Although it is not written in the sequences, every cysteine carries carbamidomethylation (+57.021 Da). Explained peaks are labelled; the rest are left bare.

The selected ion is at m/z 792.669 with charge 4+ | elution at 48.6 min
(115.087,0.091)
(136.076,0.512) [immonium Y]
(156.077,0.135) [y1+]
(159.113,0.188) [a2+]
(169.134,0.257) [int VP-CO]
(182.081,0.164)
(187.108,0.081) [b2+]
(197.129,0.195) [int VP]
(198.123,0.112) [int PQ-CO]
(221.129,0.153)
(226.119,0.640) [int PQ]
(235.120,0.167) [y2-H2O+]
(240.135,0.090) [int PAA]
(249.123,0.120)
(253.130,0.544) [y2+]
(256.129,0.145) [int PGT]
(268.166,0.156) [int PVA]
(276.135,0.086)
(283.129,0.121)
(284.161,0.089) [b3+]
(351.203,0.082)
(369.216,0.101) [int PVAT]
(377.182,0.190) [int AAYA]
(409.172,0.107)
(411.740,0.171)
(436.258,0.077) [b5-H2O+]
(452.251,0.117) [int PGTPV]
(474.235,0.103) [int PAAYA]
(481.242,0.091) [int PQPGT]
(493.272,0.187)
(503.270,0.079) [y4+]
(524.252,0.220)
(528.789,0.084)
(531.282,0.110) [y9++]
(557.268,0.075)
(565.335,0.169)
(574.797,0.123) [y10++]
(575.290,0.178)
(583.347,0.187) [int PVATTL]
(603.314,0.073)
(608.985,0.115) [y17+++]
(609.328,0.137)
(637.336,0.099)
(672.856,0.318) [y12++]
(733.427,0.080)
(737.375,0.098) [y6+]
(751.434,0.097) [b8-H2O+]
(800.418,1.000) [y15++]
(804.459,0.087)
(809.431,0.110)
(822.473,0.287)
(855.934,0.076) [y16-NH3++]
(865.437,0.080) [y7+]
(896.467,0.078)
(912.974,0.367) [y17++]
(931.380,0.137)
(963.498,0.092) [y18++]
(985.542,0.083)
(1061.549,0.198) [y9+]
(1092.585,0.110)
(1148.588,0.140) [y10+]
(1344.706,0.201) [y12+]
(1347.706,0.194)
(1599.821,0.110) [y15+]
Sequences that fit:
- SVPVATTLPAAYATPQPGTPVSPVQYAHLPH | probable, 90%
Modified residues: none
Chemical formula: C146H223N37O42
Monoisotopic mass: 3166.6451 Da
Protein: Ataxin-1 (ATXN1, P54253)
Position in protein: 95-125
Stretches of unproven order: S1-V2, V4-A13, P15-Q16, P17-T19, P20-V21, P23-V24, Y26-A27, H28-L29

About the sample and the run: Taxonomy: Homo sapiens. The experiment used HCD for fragmentation.